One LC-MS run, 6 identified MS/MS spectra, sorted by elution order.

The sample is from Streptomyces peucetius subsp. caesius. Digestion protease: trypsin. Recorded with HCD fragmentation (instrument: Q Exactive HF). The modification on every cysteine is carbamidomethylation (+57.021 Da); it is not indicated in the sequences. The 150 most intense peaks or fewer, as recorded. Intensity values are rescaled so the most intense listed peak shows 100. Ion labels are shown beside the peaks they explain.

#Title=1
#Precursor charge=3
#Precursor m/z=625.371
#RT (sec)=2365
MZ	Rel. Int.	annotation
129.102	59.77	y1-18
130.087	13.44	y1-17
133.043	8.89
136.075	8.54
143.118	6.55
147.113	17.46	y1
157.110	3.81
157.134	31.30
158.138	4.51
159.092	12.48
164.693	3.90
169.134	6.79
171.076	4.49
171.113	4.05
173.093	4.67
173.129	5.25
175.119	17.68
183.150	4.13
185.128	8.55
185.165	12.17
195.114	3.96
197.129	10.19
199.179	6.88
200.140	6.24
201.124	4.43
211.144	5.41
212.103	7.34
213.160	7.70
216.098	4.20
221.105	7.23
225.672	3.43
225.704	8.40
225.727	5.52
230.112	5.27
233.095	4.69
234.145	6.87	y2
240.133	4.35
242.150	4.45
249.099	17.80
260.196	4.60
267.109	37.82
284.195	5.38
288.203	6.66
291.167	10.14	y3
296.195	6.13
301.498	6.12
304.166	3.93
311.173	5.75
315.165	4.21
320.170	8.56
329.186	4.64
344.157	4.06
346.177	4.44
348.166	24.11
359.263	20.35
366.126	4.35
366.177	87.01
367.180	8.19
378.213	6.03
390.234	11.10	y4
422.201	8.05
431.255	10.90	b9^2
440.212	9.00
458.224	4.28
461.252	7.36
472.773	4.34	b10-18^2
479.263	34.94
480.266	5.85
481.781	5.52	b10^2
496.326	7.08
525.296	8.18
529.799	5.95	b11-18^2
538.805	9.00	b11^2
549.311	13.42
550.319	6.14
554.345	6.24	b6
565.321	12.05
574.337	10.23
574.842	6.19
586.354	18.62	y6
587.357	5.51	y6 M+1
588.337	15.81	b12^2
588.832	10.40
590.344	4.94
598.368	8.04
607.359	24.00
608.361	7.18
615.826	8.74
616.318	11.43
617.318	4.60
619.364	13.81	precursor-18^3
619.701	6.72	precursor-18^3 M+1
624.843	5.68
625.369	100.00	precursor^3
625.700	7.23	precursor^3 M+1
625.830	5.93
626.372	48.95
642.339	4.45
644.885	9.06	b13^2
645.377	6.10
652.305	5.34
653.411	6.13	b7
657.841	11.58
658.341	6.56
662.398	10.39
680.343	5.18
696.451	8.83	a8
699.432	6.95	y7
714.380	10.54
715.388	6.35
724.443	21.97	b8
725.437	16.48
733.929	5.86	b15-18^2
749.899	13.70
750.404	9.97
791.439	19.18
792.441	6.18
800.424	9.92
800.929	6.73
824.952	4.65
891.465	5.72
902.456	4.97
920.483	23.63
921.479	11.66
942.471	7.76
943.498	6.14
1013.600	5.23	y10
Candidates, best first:
* RLGAVGVAHTNVLPVVGSK | 99%

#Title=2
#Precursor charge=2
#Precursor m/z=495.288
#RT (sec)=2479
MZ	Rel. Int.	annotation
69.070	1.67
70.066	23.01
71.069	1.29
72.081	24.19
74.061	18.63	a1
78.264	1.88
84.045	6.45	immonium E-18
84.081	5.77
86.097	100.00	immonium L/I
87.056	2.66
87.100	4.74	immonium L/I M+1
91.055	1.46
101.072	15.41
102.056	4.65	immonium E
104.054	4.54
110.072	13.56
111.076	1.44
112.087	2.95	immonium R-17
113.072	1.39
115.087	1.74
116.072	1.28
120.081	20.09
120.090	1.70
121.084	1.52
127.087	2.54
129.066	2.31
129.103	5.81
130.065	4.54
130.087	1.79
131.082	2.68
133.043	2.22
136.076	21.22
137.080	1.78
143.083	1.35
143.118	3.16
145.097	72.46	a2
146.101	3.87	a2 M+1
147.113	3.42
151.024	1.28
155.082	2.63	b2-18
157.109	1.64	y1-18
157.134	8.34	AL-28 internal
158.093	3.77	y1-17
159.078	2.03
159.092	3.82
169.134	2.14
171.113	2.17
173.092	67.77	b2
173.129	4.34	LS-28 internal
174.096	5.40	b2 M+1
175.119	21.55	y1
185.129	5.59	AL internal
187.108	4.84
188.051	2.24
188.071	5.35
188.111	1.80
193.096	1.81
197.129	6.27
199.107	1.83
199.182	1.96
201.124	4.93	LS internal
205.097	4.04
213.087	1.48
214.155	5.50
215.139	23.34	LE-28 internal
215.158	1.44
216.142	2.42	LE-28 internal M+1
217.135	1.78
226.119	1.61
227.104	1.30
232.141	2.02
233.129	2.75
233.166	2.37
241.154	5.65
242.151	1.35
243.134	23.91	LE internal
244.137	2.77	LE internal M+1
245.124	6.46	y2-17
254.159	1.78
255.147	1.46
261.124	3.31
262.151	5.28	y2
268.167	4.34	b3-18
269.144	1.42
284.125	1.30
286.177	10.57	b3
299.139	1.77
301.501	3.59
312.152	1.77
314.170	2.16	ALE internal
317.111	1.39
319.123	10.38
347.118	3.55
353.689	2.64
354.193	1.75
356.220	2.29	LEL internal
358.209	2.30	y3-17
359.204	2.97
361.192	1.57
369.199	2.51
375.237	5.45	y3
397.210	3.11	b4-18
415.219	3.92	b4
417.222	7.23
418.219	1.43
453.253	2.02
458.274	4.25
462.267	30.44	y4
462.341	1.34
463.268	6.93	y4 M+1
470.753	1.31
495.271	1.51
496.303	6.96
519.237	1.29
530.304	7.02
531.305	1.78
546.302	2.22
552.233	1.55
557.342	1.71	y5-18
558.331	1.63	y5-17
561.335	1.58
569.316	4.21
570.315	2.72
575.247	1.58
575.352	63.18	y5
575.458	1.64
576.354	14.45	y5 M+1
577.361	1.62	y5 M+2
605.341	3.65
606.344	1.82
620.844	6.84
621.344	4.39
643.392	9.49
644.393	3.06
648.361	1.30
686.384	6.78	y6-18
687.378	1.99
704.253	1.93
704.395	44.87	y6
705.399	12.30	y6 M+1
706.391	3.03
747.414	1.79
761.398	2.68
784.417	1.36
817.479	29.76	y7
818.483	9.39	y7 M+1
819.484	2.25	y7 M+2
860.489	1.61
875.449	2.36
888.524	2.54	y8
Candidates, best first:
* TALELSLSR | 99%

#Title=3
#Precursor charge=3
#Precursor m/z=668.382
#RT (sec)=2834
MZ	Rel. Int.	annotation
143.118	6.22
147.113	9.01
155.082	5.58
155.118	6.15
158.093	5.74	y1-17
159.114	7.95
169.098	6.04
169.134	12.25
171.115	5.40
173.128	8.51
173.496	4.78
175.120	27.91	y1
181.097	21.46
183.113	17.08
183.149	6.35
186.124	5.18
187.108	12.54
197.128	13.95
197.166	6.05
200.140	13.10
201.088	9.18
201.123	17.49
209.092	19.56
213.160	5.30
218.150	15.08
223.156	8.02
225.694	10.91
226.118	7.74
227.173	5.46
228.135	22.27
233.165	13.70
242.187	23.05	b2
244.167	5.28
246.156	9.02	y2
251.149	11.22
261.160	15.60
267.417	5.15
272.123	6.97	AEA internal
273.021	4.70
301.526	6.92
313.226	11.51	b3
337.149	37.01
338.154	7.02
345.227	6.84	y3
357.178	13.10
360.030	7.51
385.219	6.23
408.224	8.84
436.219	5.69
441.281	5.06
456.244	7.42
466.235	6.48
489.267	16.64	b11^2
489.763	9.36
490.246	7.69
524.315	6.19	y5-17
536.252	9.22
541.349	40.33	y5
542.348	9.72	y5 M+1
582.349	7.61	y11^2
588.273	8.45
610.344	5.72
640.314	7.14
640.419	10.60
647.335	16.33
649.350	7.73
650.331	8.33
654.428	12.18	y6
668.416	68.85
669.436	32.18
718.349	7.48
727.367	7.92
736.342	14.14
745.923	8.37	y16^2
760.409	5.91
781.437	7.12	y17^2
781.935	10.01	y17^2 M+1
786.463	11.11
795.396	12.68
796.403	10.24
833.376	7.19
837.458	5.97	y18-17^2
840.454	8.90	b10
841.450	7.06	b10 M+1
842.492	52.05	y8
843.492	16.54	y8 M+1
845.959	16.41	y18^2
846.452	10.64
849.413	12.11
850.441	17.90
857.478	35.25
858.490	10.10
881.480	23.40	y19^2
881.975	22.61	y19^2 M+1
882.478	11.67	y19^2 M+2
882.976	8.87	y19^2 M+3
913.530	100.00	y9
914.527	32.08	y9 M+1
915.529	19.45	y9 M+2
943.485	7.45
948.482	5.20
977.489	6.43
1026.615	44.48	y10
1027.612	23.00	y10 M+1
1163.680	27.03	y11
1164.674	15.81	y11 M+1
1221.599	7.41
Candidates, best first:
* LKAEAGGGGVHLAGMLPVVAR | 99%

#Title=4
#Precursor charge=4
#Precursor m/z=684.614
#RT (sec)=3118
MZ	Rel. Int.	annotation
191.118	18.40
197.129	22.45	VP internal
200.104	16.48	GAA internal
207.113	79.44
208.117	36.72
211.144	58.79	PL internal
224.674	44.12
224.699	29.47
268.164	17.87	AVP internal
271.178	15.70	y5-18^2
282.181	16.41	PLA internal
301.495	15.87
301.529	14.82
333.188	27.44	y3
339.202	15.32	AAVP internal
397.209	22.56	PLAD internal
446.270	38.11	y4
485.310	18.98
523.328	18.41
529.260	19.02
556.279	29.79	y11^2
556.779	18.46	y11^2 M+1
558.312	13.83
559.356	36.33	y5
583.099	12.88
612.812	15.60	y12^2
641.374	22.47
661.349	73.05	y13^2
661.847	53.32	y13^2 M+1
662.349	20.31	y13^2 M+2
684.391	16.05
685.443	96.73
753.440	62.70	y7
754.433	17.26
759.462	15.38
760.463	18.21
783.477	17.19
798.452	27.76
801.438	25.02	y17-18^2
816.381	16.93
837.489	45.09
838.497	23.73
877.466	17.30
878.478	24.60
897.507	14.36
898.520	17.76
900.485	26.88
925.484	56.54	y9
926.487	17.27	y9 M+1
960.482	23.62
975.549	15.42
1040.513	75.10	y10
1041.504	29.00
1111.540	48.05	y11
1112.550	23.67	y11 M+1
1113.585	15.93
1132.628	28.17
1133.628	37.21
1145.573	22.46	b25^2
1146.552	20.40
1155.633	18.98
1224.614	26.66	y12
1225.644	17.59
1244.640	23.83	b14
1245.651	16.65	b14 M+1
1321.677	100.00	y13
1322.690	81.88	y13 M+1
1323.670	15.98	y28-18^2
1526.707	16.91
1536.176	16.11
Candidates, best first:
* AVGQGDAGHPLLGAAVPLADGDGHLLTGR | 90%

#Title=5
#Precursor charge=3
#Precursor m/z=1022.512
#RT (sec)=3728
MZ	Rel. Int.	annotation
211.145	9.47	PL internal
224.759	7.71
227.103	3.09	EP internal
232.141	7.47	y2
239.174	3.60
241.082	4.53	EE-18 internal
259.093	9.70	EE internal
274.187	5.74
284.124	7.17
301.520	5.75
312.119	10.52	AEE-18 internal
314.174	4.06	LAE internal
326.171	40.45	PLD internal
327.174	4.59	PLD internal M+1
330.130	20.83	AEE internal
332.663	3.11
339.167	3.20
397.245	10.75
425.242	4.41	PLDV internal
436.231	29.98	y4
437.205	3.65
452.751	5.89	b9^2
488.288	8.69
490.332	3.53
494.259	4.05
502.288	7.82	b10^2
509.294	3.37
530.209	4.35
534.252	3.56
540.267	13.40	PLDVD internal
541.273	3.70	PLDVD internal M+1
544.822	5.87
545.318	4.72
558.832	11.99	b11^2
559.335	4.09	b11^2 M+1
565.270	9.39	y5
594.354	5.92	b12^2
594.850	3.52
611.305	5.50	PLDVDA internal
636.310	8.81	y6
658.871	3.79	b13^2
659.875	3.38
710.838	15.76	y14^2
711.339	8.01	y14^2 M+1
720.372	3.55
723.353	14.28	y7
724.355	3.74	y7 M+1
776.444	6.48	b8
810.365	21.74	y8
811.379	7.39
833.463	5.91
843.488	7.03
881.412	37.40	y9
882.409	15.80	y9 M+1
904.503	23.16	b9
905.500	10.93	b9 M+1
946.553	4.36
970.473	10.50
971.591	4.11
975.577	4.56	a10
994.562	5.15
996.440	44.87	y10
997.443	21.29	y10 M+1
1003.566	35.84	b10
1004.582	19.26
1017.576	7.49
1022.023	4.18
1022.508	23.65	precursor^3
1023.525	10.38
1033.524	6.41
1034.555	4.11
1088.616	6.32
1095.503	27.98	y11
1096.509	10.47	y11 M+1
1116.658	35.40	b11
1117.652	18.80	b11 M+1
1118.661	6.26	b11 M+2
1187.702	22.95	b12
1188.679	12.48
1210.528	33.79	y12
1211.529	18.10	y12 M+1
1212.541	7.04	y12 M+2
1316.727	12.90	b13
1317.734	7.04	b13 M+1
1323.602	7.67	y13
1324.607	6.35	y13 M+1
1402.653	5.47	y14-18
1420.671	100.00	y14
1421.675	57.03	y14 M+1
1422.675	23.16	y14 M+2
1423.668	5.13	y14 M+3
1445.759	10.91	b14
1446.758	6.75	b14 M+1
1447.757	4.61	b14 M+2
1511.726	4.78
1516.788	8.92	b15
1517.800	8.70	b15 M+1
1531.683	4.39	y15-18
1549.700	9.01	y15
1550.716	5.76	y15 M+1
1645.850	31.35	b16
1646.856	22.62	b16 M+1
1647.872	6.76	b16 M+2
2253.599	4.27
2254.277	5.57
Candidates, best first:
* VAIGNLAHQVLAEEAEPLDVDASSAEGFGR | 99%

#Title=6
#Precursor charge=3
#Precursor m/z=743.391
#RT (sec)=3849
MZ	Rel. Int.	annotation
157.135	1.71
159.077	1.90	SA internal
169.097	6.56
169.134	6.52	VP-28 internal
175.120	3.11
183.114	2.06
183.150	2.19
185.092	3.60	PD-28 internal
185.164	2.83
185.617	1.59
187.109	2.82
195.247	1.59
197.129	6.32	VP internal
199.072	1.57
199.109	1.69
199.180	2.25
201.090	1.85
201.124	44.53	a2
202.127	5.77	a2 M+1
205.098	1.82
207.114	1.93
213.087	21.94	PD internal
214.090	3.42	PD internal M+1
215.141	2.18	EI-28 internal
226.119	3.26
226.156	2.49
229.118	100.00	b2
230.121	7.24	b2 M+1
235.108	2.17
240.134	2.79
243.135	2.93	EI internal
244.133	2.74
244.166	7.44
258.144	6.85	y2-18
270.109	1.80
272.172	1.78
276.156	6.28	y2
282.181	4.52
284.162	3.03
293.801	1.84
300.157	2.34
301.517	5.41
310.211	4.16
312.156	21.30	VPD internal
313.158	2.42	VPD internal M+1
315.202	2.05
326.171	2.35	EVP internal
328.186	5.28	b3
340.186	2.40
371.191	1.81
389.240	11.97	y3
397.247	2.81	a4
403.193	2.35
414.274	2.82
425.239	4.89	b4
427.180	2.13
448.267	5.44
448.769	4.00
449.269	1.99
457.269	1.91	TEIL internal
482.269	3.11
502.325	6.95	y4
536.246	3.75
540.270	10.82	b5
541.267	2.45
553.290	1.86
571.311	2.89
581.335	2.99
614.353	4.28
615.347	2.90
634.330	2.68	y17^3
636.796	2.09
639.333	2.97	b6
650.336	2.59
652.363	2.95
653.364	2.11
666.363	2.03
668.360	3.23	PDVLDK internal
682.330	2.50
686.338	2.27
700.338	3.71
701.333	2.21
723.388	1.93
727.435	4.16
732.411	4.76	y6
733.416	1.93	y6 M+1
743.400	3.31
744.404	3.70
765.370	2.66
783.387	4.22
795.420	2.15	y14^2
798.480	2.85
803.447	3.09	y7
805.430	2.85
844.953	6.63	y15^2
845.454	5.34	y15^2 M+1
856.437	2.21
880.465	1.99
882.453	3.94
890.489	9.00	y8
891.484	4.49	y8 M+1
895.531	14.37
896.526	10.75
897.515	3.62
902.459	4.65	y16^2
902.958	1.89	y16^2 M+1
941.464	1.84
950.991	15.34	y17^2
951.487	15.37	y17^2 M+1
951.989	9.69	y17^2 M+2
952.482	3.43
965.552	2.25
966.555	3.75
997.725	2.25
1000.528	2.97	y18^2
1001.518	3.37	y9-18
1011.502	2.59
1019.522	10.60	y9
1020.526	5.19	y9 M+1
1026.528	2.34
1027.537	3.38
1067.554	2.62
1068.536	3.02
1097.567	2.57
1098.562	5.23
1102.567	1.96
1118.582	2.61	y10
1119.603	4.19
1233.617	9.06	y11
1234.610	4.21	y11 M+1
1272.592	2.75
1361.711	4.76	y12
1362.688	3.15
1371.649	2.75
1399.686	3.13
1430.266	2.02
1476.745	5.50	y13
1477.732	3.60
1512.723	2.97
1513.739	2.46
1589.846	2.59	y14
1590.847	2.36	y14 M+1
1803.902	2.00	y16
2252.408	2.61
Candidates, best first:
* VEVPDVLDKDVESATEILEK | 99%
Another precursor seems to contribute: AGNNPVIGVGFAYAPAIAEVAPK, charge 3, m/z 742.74; its peaks: 244.166 [y2]; 315.202 [y3]; 414.274 [y4]; 614.353 [y6]; 727.435 [y7]; 895.531 [y9]; 1097.567 [b12]